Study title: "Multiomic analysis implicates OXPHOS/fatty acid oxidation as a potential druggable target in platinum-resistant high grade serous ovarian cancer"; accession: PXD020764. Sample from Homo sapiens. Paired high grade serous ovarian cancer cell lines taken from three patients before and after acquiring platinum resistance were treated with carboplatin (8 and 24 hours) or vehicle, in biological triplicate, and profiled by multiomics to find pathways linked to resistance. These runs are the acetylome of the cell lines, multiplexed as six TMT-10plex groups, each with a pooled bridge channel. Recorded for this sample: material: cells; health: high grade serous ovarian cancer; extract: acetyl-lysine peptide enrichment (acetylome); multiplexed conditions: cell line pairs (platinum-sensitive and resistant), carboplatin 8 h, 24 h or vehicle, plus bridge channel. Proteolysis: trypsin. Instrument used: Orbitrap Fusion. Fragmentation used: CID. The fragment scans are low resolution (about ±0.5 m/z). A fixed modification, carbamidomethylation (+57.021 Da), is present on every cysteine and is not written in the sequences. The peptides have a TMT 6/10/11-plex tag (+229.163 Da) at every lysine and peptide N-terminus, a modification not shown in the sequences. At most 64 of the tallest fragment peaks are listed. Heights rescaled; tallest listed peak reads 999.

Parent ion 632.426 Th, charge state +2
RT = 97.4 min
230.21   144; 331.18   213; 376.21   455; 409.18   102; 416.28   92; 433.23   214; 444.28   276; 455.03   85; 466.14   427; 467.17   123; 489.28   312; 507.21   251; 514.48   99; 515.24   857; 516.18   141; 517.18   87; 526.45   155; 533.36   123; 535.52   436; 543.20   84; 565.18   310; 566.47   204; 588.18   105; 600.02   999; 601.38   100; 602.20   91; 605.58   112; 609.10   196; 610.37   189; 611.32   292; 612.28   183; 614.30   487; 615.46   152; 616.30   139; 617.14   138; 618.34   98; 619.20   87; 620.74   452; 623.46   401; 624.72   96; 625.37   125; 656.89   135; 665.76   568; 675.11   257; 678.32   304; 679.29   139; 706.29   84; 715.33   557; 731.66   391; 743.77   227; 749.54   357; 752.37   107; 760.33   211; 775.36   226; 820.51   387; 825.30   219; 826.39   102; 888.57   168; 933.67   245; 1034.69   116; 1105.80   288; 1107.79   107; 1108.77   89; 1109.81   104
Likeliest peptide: TIAFLLK (prob. 98%)
Formula: C56[13C]8H108N10[15N]2O13 | Monoisotopic mass: 1262.8368 Da | Share of listed intensity explained: 28% | Observed mass: 1262.837 Da | Residues the ladder does not order: F4-L5
Peak annotations: 331.18 b1, 376.21 y1, 416.28 a2, 444.28 b2, 489.28 y2, 515.24 b3, 516.18 b3 iso1, 623.46 p-18^2, 749.54 y4, 775.36 b5, 820.51 y5, 888.57 b6, 933.67 y6